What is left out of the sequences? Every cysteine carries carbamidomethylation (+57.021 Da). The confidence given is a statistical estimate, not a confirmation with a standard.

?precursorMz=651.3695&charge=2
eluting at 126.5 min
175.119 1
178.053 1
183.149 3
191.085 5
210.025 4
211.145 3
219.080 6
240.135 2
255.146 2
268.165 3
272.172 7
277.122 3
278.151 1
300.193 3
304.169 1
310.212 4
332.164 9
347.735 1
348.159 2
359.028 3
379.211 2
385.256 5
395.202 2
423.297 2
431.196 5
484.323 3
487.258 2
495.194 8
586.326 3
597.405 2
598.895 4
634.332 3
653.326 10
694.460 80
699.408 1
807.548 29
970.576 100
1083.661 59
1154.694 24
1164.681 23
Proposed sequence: M[Oxidation]AIM[Dioxidation]LPLVIPR (90%)
PTMs: oxidation on M1 and dioxidation on M4; Precursor error: -0.2 ppm; Bonds covered: 10 of 10; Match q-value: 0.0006; Stretches of unproven order: none
Assignments: y(1) = 175.12, y(2) = 272.17, y(3) = 385.26, y(4) = 484.32, y(5) = 597.41, y(6) = 694.46, y(6)²⁺ = 347.74, y(7) = 807.55, y(8) = 970.58, y(9) = 1083.66, y(10) = 1154.69, b(2) = 219.08, b(3) = 332.16, b(4) = 495.19, y(2)-NH3 = 255.15, b(3)-CH4SO = 268.17, b(4)-CH4SO = 431.20, a(2) = 191.09, a(3) = 304.17, internal LP-CO = 183.15, internal LP = 211.15, internal IM[Dioxidation] = 277.12, internal PLV = 310.21, internal AIM[Dioxidation] = 348.16, internal LPLV = 423.30, internal IM[Dioxidation]LP = 487.26

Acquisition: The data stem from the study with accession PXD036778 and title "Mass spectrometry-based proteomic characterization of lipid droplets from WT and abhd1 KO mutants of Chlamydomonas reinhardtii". The sample was sourced from Chlamydomonas reinhardtii. Digestion enzyme: trypsin. These spectra were measured on Q Exactive HF.